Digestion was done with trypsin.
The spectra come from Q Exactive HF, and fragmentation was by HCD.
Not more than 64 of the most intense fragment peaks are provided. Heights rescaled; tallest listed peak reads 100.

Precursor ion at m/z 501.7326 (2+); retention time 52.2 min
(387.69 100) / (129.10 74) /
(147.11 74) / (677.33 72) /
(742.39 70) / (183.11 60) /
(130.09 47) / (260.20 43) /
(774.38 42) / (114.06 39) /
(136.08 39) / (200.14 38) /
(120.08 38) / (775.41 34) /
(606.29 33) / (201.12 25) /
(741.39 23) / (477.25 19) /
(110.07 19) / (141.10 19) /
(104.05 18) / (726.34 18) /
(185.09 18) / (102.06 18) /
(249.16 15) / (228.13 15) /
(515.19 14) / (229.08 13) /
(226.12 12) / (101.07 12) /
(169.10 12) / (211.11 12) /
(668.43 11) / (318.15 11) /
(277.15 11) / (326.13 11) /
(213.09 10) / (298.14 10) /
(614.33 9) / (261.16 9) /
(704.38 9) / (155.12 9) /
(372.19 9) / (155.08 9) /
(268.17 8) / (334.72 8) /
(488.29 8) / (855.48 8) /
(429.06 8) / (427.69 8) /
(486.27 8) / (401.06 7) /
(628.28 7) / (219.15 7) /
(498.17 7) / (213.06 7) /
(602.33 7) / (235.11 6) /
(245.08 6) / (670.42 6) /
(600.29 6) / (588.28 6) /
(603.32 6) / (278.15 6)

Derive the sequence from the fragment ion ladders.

Neutral mass 1001.451 Da (precursor m/z 501.7326, 2+).

The y ladder begins at 19.018 (water plus a proton) and is read from the C-terminus:
y1 147.11: +128.09 = K
y2 260.20: +113.09 = L/I
y4 477.25: +217.05 = a gap (could be C + N, in either order)
y5 606.29: +129.04 = E
y6 677.33: +71.04 = A
y7 774.38: +97.05 = P
Remainder from the last y ion to MH+: 228.08 = a gap (could be M + P, or N + N, in either order)

b ions, from the N-terminus, starting at a proton (1.007):
b1 114.06: +113.05 = A with the terminal +42.01
b2 229.08: +115.02 = D
b3 326.13: +97.05 = P

That gives [+42.0106]-ADPAE(217.05 Da)LK; these steps do not settle the rest. Mass does not tell L from I, so L stands for either.

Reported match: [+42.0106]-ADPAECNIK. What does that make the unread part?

- CN: calculated 217.052, observed 217.05
Calculated mass 1001.449 Da; observed 1001.451 Da.

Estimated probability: 0.99
Annotated peaks: 102.06 (immonium E) | 114.06 (b1) | 129.10 (y1-H2O) | 130.09 (y1-NH3) | 147.11 (y1) | 229.08 (b2) | 260.20 (y2) | 298.14 (a3) | 326.13 (b3) | 387.69 (y7++) | 477.25 (y4) | 515.19 (int(PAECN)) | 588.28 (y5-H2O) | 606.29 (y5) | 628.28 (int(PAECNI)) | 677.33 (y6) | 774.38 (y7)